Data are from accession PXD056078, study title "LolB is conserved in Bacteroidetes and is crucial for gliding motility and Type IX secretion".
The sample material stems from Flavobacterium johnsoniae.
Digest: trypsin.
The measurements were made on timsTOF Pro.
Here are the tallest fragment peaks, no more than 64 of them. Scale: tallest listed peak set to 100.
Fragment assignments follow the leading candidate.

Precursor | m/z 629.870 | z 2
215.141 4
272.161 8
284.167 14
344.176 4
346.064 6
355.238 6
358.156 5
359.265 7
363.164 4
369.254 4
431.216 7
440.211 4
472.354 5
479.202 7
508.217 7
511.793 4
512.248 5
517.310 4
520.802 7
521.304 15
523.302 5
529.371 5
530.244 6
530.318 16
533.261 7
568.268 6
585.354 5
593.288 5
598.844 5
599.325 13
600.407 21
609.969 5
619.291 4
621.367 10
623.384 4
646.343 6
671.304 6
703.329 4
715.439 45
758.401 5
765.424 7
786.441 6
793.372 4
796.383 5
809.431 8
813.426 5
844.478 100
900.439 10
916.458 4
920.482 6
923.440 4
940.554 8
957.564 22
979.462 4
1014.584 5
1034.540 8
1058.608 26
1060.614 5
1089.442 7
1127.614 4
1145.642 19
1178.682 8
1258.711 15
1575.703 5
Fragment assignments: {"y3 +IVK": 359.265, "y4 +I": 472.354, "y5 +G": 529.371, "y6 +A": 600.407, "y7 +D": 715.439, "y8 +E": 844.478, "y9 +L": 957.564, "y10 +T": 1058.608, "y11 +S": 1145.642, "y10-H2O++": 520.802, "int(TL)": 215.141, "int(STLE)": 431.216}
Peptide matches:
  LSTLEDAGIIVK - 0.99
Modified residues: none
Explained intensity: 44%
Bonds covered: 9 of 11
Protein: Transcriptional regulator, HxlR family (Fjoh_3099, A5FFA8)
Residues: 65-76
Species: Flavobacterium johnsoniae
Neutral mass: 1257.725 Da
Likely also present: DYWM(ox)IADEAK (2+), giving y5 533.261, y6 646.343, y7 793.372, y8 979.462